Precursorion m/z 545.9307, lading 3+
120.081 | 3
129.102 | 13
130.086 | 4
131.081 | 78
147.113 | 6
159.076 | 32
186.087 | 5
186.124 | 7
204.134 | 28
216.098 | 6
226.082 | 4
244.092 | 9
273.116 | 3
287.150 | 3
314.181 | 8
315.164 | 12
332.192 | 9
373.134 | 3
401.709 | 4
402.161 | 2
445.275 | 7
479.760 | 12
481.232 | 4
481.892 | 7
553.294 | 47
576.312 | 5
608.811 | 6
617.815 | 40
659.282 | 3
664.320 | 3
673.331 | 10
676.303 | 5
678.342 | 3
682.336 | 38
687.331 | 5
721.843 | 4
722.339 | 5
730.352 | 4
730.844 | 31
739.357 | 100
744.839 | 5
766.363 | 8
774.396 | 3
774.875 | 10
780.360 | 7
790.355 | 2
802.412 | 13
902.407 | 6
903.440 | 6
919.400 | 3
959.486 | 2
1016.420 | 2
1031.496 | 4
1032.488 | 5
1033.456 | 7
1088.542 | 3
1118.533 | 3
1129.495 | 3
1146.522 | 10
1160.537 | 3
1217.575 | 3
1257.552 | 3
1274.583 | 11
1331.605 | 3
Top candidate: SANEEFRPEMLQGK [firm, 99%]
Theoretical neutral mass: 1634.7723 Da | Share of listed intensity explained: 81% | Cleavages seen: 12 of 13 | From protein: 11-beta-hydroxysteroid dehydrogenase 1 (HSD11B1, P28845) | Location: 22-35 | Order not shown by the fragments: P8-E9
Peak labels: 739.357 [y12 2+], 131.081 [a2], 553.294 [y9 2+], 617.815 [y10 2+], 682.336 [y11 2+], 159.076 [b2], 730.844 [y12-NH3 2+], 204.134 [y2], 802.412 [y7], 129.102 [y1-H2O], 315.164 [y3-NH3], 479.760 [y8 2+], 673.331 [y11-H2O 2+], 774.875 [y13 2+], 332.192 [y3], 244.092 [int(NE)], 766.363 [y13-NH3 2+], 314.181 [y3-H2O], 445.275 [y4], 186.124 [y2-H2O], 147.113 [y1], 608.811 [y10-H2O 2+], 216.098 [int(NE-CO)], 576.312 [y5], 186.087 [int(AN)], 401.709 [y7 2+], 130.086 [y1-NH3], 226.082 [int(NE-H2O)], 730.352 [y12-H2O 2+], 273.116 [b3], 373.134 [int(NEE)], 120.081 [imm. F], 402.161 [b4]

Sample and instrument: The analysed material came from Homo sapiens. MS2 fragmentation method: HCD.